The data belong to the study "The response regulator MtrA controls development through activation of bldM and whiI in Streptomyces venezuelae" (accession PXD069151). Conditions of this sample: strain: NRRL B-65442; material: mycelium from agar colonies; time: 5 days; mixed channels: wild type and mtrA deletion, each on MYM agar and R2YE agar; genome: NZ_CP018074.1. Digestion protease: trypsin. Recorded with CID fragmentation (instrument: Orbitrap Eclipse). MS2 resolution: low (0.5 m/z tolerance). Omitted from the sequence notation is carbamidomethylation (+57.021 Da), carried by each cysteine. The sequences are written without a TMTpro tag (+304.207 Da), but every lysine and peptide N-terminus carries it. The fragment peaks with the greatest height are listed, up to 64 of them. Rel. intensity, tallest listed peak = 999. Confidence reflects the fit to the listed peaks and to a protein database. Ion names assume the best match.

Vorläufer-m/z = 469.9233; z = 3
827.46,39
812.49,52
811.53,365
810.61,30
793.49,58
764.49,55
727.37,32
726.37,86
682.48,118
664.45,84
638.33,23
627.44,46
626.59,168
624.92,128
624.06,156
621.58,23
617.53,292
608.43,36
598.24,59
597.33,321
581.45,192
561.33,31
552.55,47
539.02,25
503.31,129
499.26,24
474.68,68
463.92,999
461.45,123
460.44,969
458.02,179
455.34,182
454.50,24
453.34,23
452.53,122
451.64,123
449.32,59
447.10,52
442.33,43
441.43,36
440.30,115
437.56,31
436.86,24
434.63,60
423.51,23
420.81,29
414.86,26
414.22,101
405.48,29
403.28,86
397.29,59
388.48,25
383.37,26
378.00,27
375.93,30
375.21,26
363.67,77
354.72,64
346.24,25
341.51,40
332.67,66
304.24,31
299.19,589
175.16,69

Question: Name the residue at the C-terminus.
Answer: R (arginine).

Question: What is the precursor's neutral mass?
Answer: 1406.748 Da, obtained as 3 × (m/z − 1.00728).

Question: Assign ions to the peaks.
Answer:
m/z 175.16: y1
m/z 299.19: y5(2+)
m/z 304.24: y2
m/z 403.28: y3
m/z 414.22: y7(2+)
m/z 440.30: a1
m/z 460.44: y4
m/z 461.45: y4 M+1
m/z 463.92: precursor-H2O(3+)
m/z 503.31: b6(2+)
m/z 581.45: b2
m/z 597.33: y5
m/z 598.24: y5 M+1
m/z 617.53: b8(2+)
m/z 664.45: b3-H2O
m/z 682.48: b3
m/z 726.37: y6
m/z 727.37: y6 M+1
m/z 793.49: b4-H2O
m/z 811.53: b4
m/z 812.49: b4 M+1
m/z 827.46: y7

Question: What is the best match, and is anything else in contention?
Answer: YLTEHGVER
Conf.: 0.99

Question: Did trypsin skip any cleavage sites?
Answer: No missed cleavages.